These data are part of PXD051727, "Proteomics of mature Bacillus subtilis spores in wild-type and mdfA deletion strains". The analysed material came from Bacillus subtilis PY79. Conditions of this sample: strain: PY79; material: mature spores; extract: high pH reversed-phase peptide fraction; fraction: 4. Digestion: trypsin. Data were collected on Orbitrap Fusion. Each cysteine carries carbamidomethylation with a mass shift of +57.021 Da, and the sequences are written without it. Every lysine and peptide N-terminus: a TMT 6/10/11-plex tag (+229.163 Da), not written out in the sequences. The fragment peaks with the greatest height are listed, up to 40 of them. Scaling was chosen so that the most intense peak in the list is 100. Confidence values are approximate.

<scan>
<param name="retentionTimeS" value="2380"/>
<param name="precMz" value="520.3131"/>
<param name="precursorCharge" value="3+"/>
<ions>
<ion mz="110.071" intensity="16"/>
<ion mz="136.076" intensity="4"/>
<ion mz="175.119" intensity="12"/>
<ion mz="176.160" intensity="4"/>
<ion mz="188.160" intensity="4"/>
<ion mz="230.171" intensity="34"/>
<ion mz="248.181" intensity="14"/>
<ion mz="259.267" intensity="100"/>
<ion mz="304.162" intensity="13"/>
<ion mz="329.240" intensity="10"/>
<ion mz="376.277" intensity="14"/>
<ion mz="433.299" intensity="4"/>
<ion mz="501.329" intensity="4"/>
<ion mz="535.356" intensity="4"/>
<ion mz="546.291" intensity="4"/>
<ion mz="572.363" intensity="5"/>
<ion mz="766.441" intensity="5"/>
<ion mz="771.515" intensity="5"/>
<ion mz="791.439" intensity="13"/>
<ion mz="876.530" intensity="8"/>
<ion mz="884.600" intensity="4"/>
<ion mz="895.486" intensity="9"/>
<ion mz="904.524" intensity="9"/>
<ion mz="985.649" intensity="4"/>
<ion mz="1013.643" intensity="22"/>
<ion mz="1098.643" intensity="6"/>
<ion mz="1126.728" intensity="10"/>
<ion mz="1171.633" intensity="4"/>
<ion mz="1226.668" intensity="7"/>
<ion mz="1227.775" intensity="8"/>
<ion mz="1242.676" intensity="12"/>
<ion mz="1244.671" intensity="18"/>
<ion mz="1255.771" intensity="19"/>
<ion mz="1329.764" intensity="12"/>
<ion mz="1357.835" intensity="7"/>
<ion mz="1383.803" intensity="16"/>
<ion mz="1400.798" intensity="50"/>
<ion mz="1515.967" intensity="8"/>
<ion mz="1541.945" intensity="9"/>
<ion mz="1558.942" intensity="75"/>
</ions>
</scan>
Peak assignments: 175.12 [y1] | 304.16 [y2] | 546.29 [y4] | 771.52 [b3] | 884.60 [b4] | 1013.64 [b5] | 1126.73 [b6] | 1255.77 [b7] | 985.65 [a5] | 1227.78 [a7] | 230.17 [whole tag]
Proposed peptide: PSKLELEER
ID confidence: secure
Modified residues: only the fixed ones | Chemical formula: C63[13C]8H121N15[15N]2O21 | Backbone bonds with an ion: 6 of 8 | Organism: Bacillus subtilis | Measured neutral mass: 1557.917 Da | Specificity: one end was not made by the enzyme | Residues the ladder does not order: P1-K3